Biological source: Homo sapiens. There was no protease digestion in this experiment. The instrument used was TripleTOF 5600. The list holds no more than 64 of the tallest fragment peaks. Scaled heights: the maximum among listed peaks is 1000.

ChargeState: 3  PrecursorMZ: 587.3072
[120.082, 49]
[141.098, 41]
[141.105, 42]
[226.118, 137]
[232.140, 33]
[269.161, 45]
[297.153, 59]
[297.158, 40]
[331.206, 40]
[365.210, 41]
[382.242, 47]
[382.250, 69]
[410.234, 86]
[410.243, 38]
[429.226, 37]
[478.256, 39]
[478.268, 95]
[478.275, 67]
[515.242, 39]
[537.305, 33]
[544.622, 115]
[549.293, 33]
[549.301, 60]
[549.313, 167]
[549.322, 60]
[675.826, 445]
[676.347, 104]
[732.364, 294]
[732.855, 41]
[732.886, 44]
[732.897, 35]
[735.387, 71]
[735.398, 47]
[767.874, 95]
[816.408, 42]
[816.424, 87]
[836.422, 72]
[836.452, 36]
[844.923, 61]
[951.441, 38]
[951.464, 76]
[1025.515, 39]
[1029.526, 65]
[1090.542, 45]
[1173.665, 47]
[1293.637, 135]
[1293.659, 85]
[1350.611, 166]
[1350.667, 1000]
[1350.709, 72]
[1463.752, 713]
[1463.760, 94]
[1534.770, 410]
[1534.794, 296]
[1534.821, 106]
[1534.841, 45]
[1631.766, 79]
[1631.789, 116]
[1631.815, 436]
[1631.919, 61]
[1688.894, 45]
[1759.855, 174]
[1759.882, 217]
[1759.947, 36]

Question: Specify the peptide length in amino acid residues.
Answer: Residues: 16.

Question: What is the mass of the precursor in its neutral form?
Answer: M = (m/z − 1.00728) × 3 = 1758.900 Da.

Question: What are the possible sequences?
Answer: AGPALGWRDTWAFVGR
Confidence in the match: secure
Also possible: none close

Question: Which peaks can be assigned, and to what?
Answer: y2+ at 232.14, y3+ at 331.21, y4+ at 478.28, y5+ at 549.31, y6+ at 735.40, y7+ at 836.45, y8+ at 951.46, y10+ at 1293.66, y11+ at 1350.67, y11++ at 675.83, y12+ at 1463.75, y13+ at 1534.79, y14+ at 1631.82, y14++ at 816.42, y14+++ at 544.62, y15+ at 1688.89, y15++ at 844.92, b3+ at 226.12, b4+ at 297.16, b5+ at 410.24, b10+ at 1025.52, y9-NH3+ at 1090.54, y15-NH3++ at 836.42, a4+ at 269.16, a5+ at 382.24, immonium F at 120.08